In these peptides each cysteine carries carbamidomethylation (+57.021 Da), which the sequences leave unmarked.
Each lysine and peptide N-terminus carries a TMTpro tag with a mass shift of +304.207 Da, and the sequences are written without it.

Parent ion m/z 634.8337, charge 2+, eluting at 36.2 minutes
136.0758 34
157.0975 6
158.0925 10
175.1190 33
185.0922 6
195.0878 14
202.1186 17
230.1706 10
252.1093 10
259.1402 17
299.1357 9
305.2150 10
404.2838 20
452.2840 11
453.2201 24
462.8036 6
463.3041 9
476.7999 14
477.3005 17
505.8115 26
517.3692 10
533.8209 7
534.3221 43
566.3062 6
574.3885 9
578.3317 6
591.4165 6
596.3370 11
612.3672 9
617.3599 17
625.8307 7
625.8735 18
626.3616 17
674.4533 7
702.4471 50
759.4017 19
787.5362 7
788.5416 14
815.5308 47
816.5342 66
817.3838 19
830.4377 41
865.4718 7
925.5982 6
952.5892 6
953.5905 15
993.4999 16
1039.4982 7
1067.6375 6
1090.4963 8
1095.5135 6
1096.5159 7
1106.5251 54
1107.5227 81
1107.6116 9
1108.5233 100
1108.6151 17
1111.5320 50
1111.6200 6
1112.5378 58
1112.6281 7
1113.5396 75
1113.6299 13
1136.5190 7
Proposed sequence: FGSYAYTR 99%
Mods: only the fixed ones
Chemical formula: C53[13C]7H86N12[15N]2O16
Calculated monoisotopic mass: 1267.6522 Da
Share of listed intensity explained: 18%
Backbone bonds with an ion: 6 of 7
Protein: Gamma-aminobutyric acid receptor subunit alpha-1 (Gabra1, P62812)
Protein's organism: Mus musculus
Measured neutral mass: 1267.653 Da
Fragment ions: 175.12 y1, 817.38 y7, 452.28 b1, 596.34 b3, 759.40 b4, 830.44 b5, 993.50 b6, 158.09 y1-NH3, 259.14 y2-NH3, 578.33 b3-H2O, 625.83 p-H2O^2, 136.08 imm(Y), 305.22 tag ion

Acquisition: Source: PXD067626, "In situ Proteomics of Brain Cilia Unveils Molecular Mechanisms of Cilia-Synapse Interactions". The sample comes from Mus musculus. Sample conditions: extract: streptavidin-enriched biotinylated proteins; fraction: fraction 7. Digestion of the proteins employed trypsin. Precursor fragmentation: HCD.